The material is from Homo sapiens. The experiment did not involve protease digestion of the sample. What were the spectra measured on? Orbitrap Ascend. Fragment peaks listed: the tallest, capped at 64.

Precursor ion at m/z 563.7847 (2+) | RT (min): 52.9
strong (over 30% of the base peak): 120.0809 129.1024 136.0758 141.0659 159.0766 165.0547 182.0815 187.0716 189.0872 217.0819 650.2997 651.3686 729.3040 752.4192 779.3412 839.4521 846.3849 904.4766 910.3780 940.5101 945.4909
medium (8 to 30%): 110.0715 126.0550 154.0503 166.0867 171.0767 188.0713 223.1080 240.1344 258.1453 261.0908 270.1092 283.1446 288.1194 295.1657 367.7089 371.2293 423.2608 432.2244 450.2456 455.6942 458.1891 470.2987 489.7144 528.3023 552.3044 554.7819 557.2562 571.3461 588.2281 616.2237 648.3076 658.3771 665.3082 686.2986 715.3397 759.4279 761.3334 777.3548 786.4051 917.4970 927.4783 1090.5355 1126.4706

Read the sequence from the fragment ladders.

Converting the precursor at m/z 563.7847 (2+) to neutral mass gives 1125.555 Da.

y series | from C-terminus | start H2O + H+ (19.018):
y1 182.0815: +163.0637 = Y
y2 295.1657: +113.0842 = L/I
y3 423.2608: +128.0951 = K
y4 552.3044: +129.0436 = E
y5 651.3686: +99.0642 = V
y6 752.4192: +101.0506 = T
y7 839.4521: +87.0329 = S
From the last y ion to the whole peptide (MH+): 287.11 = tentatively T + W, order unknown

Stepping through the b ions from the N-terminus, beginning from a proton (1.007):
b? 187.0716: +186.0643 = tentatively W, or A + D, or E + G, order unknown
b? 288.1194: +101.0478 = T
b? 945.4909: +657.3715 = a gap that this step does not resolve
Going from the last b ion to the whole peptide (MH+ minus water): 163.06 = Y

These singly charged ions give only part of the sequence: [gap 186.0643]TSTVEKLY. Mass does not tell L from I, so L stands for either.

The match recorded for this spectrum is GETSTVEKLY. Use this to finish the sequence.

GE accounts for the 186.0643 gap (calc. 186.064).
Calculated mass 1125.555 Da; observed 1125.555 Da.

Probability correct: 0.99
Ions assigned:
136.0758  Imm-Y
159.0766  a2
182.0815  y1
187.0716  b2
270.1092  b3-H2O
288.1194  b3
295.1657  y2
367.7089  y6-H2O++
371.2293  internal-EKL
423.2608  y3
458.1891  b5-H2O
470.2987  internal-VEKL
552.3044  y4
554.7819  p-H2O++
557.2562  b6-H2O
651.3686  y5
686.2986  b7-H2O
752.4192  y6
839.4521  y7
917.4970  a9
927.4783  b9-H2O
945.4909  b9
Another precursor seems to contribute: SEMEM(ox)AHLY (2+), giving b2 217.0819, y3 432.2244, y5 650.2997, y6 779.3412, y7 910.3780